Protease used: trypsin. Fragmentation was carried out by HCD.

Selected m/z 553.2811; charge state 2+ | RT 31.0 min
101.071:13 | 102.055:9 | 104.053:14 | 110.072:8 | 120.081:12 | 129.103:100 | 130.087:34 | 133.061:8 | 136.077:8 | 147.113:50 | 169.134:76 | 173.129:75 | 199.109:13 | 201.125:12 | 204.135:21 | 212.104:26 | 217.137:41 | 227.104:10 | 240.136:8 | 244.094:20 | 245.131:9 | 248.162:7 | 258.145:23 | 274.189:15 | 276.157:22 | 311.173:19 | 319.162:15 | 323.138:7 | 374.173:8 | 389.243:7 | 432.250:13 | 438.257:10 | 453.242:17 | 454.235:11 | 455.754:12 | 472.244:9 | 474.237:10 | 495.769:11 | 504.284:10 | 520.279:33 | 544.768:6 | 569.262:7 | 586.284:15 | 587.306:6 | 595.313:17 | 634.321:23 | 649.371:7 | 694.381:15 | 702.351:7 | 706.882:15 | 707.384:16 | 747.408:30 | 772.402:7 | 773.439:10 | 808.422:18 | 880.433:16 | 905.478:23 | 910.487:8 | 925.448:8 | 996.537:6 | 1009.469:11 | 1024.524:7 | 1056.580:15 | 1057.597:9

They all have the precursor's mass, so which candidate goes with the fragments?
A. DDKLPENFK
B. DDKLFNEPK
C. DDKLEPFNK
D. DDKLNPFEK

D
Matching the b and y ions to the spectrum gives 6 for A, 6 for B, 6 for C and 9 for D.

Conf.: confident, 99%
Explained peaks: y1 (147.113), y2 (276.157), y4 (520.279), y5 (634.321), y6 (747.408), y7++ (438.257), y8++ (495.769), b4 (472.244), b5 (586.284), y1-H2O (129.103), y1-NH3 (130.087), y2-H2O (258.145), b4-H2O (454.235), b5-NH3 (569.262), p-NH3++ (544.768), int PFE (374.173), imm E (102.055), imm F (120.081)